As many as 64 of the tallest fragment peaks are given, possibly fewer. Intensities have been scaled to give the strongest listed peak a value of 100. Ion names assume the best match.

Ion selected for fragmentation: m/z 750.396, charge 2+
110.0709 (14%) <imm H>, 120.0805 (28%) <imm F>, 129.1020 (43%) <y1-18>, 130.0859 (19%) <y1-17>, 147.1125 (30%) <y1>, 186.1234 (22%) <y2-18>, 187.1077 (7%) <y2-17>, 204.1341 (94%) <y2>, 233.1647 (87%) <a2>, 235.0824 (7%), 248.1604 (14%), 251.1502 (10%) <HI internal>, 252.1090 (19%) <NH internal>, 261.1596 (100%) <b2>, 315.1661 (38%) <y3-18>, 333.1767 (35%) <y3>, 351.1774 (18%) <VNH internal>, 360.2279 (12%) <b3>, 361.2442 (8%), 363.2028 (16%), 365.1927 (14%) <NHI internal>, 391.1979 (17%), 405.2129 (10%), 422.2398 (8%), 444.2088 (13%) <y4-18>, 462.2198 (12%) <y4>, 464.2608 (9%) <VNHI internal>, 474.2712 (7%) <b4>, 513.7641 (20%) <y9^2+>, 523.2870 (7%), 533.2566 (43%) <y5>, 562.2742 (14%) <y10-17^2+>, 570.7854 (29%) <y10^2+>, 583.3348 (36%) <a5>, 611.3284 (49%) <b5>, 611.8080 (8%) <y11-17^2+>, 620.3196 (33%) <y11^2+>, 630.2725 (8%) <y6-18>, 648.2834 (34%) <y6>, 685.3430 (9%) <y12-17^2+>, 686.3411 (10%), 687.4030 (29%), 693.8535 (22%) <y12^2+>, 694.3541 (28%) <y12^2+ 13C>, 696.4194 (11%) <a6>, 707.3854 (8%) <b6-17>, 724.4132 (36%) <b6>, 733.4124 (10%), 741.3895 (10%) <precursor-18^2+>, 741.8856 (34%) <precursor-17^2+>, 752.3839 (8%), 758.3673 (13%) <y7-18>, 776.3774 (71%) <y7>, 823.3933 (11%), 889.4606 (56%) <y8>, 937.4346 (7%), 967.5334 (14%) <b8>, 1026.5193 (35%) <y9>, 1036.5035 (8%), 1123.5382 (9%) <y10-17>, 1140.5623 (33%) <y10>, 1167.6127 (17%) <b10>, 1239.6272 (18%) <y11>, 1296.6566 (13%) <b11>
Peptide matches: {"LFVNHIKDAEEGK": 0.99}
Mods: none
Formula: C67H106N18O21
Intensity explained: 89%
Bonds covered: 12 of 12
Protein match: Large ribosomal subunit protein bL21 (rplU, A0A0T7ANU1)
Taxon: Prevotella intermedia
Precursor neutral mass: 1498.777 Da
Order not fixed by the main ion series: none

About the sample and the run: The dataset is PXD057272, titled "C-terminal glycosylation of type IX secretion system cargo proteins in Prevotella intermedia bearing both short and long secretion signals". The sample originates from Prevotella intermedia ATCC 25611 = DSM 20706. Recorded for this sample: strain: ATCC 25611; medium: brain-heart infusion and tryptic soy broth with hemin, vitamin K and cysteine; time: 24 h growth. Peptides were produced with trypsin as the protease. Acquired on Orbitrap Fusion Lumos.